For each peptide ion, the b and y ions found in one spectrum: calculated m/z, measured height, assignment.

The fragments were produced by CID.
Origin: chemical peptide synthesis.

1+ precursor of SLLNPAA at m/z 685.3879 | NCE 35
201.123=7 b2
258.145=60 y3
314.207=14 b3
372.188=38 y4
428.250=100 b4
485.272=21 y5
525.303=14 b5
596.340=67 b6
598.356=1 y6

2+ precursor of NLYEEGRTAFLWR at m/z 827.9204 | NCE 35
361.198=25 y2
391.198=25 b3
474.282=25 y3
475.272=6 y7^2+
503.783=88 y8^2+
568.304=100 y9^2+
621.351=38 y4
632.825=12 y10^2+
692.388=44 y5
706.304=19 b6
714.357=38 y11^2+
770.899=38 y12^2+
793.436=75 y6
862.405=25 b7
963.453=12 b8
1006.558=19 y8
1034.490=19 b9
1181.559=44 b10
1294.643=75 b11
1480.722=75 b12

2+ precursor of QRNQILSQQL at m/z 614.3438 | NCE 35
260.160=24 y2
285.167=6 b2
377.222=1 b6^2+
388.219=8 y3
399.210=2 b3
475.251=57 y4
484.767=11 b8^2+
527.268=12 b4
548.797=81 b9^2+
588.335=45 y5
640.353=49 b5
701.419=8 y6
753.437=100 b6
829.478=1 y7
840.469=25 b7
943.521=7 y8
968.527=35 b8

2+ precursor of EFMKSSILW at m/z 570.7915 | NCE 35
205.097=100 y1
277.118=6 b2
318.181=72 y2
367.216=4 y6^2+
408.159=2 b3
412.205=2 b7^2+
431.265=7 y3
432.736=6 y7^2+
468.747=7 b8^2+
506.270=6 y8^2+
518.297=15 y4
536.254=6 b4
605.329=17 y5
733.424=15 y6
823.402=15 b7
864.465=13 y7
936.486=57 b8